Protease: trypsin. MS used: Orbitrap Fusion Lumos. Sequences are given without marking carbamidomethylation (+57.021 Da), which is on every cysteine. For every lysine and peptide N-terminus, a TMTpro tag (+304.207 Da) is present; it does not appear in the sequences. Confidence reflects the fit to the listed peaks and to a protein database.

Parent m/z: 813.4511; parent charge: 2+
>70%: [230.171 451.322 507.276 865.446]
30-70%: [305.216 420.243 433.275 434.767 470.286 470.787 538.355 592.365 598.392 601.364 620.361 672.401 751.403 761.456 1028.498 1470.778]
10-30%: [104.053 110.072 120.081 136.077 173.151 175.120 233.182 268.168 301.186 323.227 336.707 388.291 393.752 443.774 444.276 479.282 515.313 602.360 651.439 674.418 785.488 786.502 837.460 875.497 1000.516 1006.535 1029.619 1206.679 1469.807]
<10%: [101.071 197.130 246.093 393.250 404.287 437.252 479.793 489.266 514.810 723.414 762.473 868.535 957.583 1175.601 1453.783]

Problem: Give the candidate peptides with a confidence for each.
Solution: DSIMNYFK (99%)

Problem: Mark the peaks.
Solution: 451.322 y1, 865.446 b5, 507.276 b2, 620.361 b3, 420.243 b1, 751.403 b4, 598.392 y2, 592.365 a3, 305.216 cleaved tag, 761.456 y3, 120.081 Imm-F, 875.497 y4, 1006.535 y5, 136.077 Imm-Y, 479.282 a2, 104.053 Imm-M, 246.093 internal MN, 489.266 b2-H2O
Likely interfering peptide: QPAALTAALAAEDEQLSK (3+, m/z 812.46): 538.355 y2, 601.364 b3, 651.439 y3, 672.401 b4, 785.488 b5